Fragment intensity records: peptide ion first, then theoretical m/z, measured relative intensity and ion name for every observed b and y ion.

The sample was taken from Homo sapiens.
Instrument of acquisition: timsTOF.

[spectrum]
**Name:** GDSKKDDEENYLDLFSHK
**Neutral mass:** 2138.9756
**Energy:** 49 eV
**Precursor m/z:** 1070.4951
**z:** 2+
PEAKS
284.172 <90> (y2)
371.204 <85> (y3)
516.278 <68> (b5)
518.272 <91> (y4)
631.305 <80> (b6)
631.356 <100> (y5)
746.332 <77> (b7)
746.383 <62> (y6)
859.467 <68> (y7)
875.374 <79> (b8)
1004.417 <42> (b9)
1118.460 <33> (b10)
1281.523 <59> (b11)

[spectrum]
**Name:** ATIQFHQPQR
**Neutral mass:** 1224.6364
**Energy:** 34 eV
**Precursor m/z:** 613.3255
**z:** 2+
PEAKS
303.178 <67> (y2)
400.230 <75> (y3)
528.289 <53> (y4)
561.303 <70> (b5)
665.348 <86> (y5)
698.362 <71> (b6)
812.416 <63> (y6)
826.421 <88> (b7)
940.475 <100> (y7)
1053.559 <56> (y8)
1154.607 <96> (y9)

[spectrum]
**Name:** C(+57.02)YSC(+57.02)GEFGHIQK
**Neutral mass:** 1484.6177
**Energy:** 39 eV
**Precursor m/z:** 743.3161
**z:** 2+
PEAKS
275.171 <16> (y2)
324.101 <39> (b2)
388.255 <37> (y3)
411.133 <72> (b3)
525.314 <23> (y4)
571.164 <35> (b4)
582.336 <57> (y5)
628.185 <27> (b5)
729.404 <100> (y6)
757.228 <21> (b6)
858.447 <16> (y7)
904.296 <17> (b7)
915.468 <74> (y8)
961.318 <34> (b8)
1075.499 <48> (y9)
1098.377 <29> (b9)
1162.531 <62> (y10)
1211.461 <6> (b10)
1325.594 <6> (y11)
1339.519 <10> (b11)

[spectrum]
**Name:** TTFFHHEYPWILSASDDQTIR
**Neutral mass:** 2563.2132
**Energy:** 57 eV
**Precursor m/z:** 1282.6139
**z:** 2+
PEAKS
389.251 <69> (y3)
517.309 <76> (y4)
632.336 <65> (y5)
634.298 <70> (b5)
771.357 <53> (b6)
900.400 <49> (b7)
905.432 <100> (y8)
992.464 <92> (y9)
1063.463 <55> (b8)
1501.765 <48> (y13)

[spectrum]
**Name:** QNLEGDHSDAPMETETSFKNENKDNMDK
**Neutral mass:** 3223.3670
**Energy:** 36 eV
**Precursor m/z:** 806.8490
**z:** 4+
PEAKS
356.193 <72> (b3)
393.180 <28> (y3)
485.235 <74> (b4)
507.223 <38> (y4)
534.223 <67> (b10++)
554.240 <68> (y9++)
582.749 <100> (b11++)
657.284 <50> (b6)
785.862 <52> (y13++)
794.343 <25> (b7)
850.383 <28> (y14++)
864.388 <36> (y7)
881.375 <16> (b8)
900.907 <42> (y15++)
965.428 <47> (y16++)
1030.949 <39> (y17++)
1067.439 <45> (b10)
1079.475 <61> (y18++)
1116.479 <39> (b20++)
1235.568 <19> (y10)
1284.552 <67> (y22++)
1370.577 <25> (y24++)

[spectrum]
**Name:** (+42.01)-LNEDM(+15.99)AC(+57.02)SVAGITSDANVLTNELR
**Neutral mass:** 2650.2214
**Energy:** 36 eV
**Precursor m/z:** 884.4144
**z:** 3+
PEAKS
399.187 <81> (b3)
417.246 <85> (y3)
531.289 <100> (y4)
616.318 <90> (y11++)
632.336 <81> (y5)
666.841 <60> (y12++)
745.420 <68> (y6)
836.947 <37> (y16++)
844.489 <57> (y7)
880.463 <52> (y17++)
958.532 <49> (y8)
1029.569 <52> (y9)
1144.596 <52> (y10)
1332.675 <34> (y12)

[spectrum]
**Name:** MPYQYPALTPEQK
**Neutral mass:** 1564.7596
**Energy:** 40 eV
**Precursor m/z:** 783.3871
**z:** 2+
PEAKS
392.164 <71> (b3)
501.267 <58> (y4)
520.222 <95> (b4)
602.314 <100> (y5)
715.398 <73> (y6)
786.436 <27> (y7)
883.488 <35> (y8)

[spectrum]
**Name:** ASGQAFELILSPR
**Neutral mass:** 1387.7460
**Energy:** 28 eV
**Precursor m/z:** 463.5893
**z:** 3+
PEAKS
344.156 <79> (b4)
359.204 <44> (y3)
415.194 <52> (b5)
472.288 <100> (y4)
562.262 <28> (b6)
585.372 <61> (y5)
691.305 <28> (b7)
698.456 <67> (y6)
804.389 <74> (b8)
827.499 <53> (y7)
974.567 <16> (y8)
1045.604 <39> (y9)

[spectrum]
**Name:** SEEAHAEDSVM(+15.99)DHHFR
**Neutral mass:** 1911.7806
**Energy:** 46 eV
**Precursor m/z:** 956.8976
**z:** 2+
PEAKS
596.305 <99> (y4)
625.258 <86> (b6)
754.300 <74> (b7)
869.327 <78> (b8)
957.436 <100> (y7)

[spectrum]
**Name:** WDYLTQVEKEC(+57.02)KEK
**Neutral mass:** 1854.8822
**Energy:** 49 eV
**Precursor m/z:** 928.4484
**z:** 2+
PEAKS
276.155 <24> (y2)
404.250 <52> (y3)
465.177 <100> (b3)
693.324 <68> (y5)
906.436 <32> (b7)
950.461 <42> (y7)
1049.530 <41> (y8)
1177.588 <77> (y9)